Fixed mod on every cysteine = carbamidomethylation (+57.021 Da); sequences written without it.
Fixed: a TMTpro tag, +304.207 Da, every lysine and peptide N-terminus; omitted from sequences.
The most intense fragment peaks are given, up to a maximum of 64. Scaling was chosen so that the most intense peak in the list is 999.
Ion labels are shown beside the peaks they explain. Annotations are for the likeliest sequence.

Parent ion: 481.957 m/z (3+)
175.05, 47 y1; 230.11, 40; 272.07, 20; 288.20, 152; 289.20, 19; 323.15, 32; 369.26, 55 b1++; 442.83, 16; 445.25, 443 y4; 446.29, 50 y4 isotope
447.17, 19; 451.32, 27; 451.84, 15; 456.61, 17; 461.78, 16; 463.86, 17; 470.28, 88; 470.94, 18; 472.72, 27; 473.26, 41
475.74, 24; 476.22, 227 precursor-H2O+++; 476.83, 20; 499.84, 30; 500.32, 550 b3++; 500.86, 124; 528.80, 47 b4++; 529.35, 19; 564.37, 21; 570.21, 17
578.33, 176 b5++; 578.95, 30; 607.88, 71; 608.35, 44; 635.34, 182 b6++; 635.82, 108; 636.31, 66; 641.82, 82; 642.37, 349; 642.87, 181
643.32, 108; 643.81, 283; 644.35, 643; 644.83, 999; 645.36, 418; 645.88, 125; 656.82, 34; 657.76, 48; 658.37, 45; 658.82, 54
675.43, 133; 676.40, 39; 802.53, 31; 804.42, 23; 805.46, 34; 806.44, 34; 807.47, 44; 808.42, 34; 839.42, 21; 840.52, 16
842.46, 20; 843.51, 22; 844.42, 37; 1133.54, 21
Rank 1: KFDGVNR
How sure: near certain, 99%
Other candidates: n/a
Modifications: only the fixed ones
Bond coverage: 5 of 6
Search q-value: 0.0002
From protein: Cytochrome (KY5_6931, A0A291QJP6)
Location: 152-158
Observed mass: 1442.849 Da
Stretches of unproven order: F2-D3

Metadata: The sample analysed here came from Streptomyces formicae. The protein sample was treated with trypsin for digestion. Data were collected with CID fragmentation on Orbitrap Eclipse. Fragment tolerance: 0.5 m/z.